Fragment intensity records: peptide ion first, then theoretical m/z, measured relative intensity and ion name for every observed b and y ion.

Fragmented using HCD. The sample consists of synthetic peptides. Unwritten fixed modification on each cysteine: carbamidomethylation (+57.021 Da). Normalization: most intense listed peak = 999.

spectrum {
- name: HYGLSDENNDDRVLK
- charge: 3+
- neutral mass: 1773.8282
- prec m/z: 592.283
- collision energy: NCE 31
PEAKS
[147.113,522] (y1)
[236.121,35] (b4^2)
[258.187,133] (y4^2)
[260.197,173] (y2)
[301.130,987] (b2)
[315.700,149] (y5^2)
[358.151,130] (b3)
[359.265,40] (y3)
[373.214,34] (y6^2)
[430.235,119] (y7^2)
[471.235,255] (b4)
[487.257,191] (y8^2)
[515.366,117] (y4)
[515.715,33] (b9^2)
[551.778,221] (y9^2)
[558.267,116] (b5)
[609.291,46] (y10^2)
[630.393,223] (y5)
[652.807,325] (y11^2)
[673.294,538] (b6)
[708.792,393] (b12^2)
[737.860,999] (y13^2)
[745.420,242] (y6)
[758.327,401] (b13^2)
[802.337,331] (b7)
[814.869,467] (b14^2)
[819.392,854] (y14^2)
[859.463,260] (y7)
[916.380,125] (b8)
[973.506,148] (y8)
[1102.549,69] (y9)
[1145.449,58] (b10)
[1217.576,75] (y10)
[1260.476,49] (b11)
[1304.608,83] (y11)
}

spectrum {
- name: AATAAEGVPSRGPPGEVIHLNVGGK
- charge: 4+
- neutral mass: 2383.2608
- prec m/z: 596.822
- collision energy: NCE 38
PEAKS
[131.081,23] (y3^2)
[143.081,578] (b2)
[147.113,216] (y1)
[204.134,154] (y2)
[244.129,421] (b3)
[261.156,289] (y3)
[315.166,112] (b4)
[360.224,163] (y4)
[362.709,425] (y7^2)
[386.203,39] (b5)
[419.251,107] (y8^2)
[468.785,44] (y9^2)
[474.267,394] (y5)
[571.985,337] (y17^3)
[587.351,435] (y6)
[605.008,24] (y18^3)
[610.343,23] (y12^2)
[624.015,67] (y19^3)
[667.029,78] (y20^3)
[687.380,24] (y14^2)
[690.708,47] (y21^3)
[714.387,46] (y22^3)
[724.410,501] (y7)
[768.389,33] (b9)
[808.947,56] (y16^2)
[837.494,163] (y8)
[857.473,999] (y17^2)
[907.008,48] (y18^2)
[935.518,316] (y19^2)
[1000.040,78] (y20^2)
[1035.558,55] (y21^2)
[1122.627,28] (y11)
[1219.679,27] (y12)
}

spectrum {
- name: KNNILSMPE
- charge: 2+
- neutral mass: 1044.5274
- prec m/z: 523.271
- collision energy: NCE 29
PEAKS
[148.060,74] (y1)
[243.145,7] (b2)
[245.113,999] (y2)
[292.182,1] (b5^2)
[335.698,5] (b6^2)
[357.188,6] (b3)
[376.154,36] (y3)
[401.218,1] (b7^2)
[449.744,3] (b8^2)
[463.186,4] (y4)
[470.272,28] (b4)
[576.270,5] (y5)
[583.356,38] (b5)
[670.388,42] (b6)
[689.354,5] (y6)
[801.429,199] (b7)
}

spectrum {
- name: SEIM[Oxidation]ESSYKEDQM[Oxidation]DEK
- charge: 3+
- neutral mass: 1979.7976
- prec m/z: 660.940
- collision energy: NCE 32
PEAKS
[147.113,121] (y1)
[217.082,999] (b2)
[276.155,355] (y2)
[330.166,175] (b3)
[391.182,67] (y3)
[477.201,77] (b4)
[519.724,73] (y8^2)
[538.218,52] (y4)
[601.256,63] (y9^2)
[606.244,19] (b5)
[644.772,108] (y10^2)
[666.276,118] (y5)
[688.288,343] (y11^2)
[752.809,463] (y12^2)
[781.303,116] (y6)
[826.327,708] (y13^2)
[882.869,484] (y14^2)
[910.346,182] (y7)
[947.390,30] (y15^2)
[1038.441,80] (y8)
[1288.536,28] (y10)
[1375.568,36] (y11)
[1504.611,29] (y12)
}